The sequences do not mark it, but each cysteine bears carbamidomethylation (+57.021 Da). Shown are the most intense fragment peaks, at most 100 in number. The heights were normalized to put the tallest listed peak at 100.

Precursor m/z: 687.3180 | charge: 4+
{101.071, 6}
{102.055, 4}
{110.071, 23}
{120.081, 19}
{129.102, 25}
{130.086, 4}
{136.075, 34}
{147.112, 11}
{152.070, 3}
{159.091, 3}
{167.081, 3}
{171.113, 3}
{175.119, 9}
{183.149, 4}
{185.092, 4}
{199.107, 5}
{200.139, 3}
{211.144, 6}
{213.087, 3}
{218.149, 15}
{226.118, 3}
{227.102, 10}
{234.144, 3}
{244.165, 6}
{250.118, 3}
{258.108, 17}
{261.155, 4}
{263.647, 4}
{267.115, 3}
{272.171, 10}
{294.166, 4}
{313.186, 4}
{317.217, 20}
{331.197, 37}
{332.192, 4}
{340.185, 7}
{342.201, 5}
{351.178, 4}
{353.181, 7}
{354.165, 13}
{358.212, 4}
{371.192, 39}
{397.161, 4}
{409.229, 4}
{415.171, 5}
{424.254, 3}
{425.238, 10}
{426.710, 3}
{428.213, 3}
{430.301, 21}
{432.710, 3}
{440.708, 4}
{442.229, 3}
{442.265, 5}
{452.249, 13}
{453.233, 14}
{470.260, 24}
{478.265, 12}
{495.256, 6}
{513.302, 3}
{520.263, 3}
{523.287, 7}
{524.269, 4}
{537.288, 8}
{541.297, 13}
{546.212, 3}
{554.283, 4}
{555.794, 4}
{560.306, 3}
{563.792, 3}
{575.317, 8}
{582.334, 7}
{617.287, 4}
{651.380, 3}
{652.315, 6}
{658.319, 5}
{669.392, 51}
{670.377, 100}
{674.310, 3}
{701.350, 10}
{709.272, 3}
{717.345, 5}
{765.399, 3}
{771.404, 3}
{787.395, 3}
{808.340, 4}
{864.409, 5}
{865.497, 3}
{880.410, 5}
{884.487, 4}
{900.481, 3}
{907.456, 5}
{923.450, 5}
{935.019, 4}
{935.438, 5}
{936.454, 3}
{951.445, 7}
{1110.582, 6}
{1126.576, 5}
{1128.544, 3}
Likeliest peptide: NYHMYVYPVHWQFSELDQHPR
Est. probability: 99%
Alternatives: none
Modified residues: none | Molecular formula: C128H172N34O33S | Mass error: -4.3 ppm | Matched intensity: 18% | Bonds covered: 11 of 20 | Order not shown by the fragments: N1-H3, Y7-Q12, F13-E15
Matched peaks:
* 175.119 = y1
* 272.171 = y2
* 409.229 = y3
* 537.288 = y4
* 652.315 = y5
* 765.399 = y6
* 1128.544 = y9
* 415.171 = b3
* 546.212 = b4
* 709.272 = b5
* 808.340 = b6
* 520.263 = y4-NH3
* 397.161 = b3-H2O
* 250.118 = a2
* 101.071 = imm. Q
* 102.055 = imm. E
* 110.071 = imm. H
* 120.081 = imm. F
* 136.075 = imm. Y
* 159.091 = imm. W

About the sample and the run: Protein digestion was performed with trypsin. Instrument | Q Exactive HF-X.